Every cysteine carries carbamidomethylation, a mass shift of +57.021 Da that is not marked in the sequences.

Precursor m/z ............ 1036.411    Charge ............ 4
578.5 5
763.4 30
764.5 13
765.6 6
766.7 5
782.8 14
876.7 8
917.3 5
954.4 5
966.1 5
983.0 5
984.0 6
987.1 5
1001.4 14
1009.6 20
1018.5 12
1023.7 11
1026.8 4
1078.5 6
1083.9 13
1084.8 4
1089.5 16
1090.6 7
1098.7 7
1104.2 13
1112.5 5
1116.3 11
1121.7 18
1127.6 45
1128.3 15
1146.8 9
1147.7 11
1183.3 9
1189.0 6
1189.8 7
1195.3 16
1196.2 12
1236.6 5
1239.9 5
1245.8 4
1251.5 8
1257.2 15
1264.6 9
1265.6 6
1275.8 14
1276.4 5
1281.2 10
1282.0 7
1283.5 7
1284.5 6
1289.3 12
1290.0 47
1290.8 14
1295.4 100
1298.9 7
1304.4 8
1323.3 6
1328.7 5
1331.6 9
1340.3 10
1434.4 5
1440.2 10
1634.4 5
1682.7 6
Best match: CVDGQCICHEGFTGLDCGQHSCPSDCNNLGQCVSGR selected as M+1
Confidence: 80%
Also possible: none close
Ions assigned: y7 at 763.4, y8 at 876.7, y11 at 1264.6, y20^2 at 1146.8, y24^2 at 1340.3, b29^3 at 1127.6, b9-H2O at 1112.5, b13^2 or y14^2 at 782.8, b22^2 or y23^2 at 1290.0, y7+i at 764.5, y11+i at 1265.6

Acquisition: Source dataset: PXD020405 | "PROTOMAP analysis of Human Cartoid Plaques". Species of origin: Homo sapiens. Sample conditions: material: carotid atherosclerotic plaque tissue; clinical group: carotid atherosclerosis; method: SDS-PAGE in-gel tryptic digest, label-free LC-MS/MS; fraction: gel band 1. Proteins were proteolysed with trypsin. Fragmentation: CID. Fragment masses are of low resolution, good to about 0.5 m/z.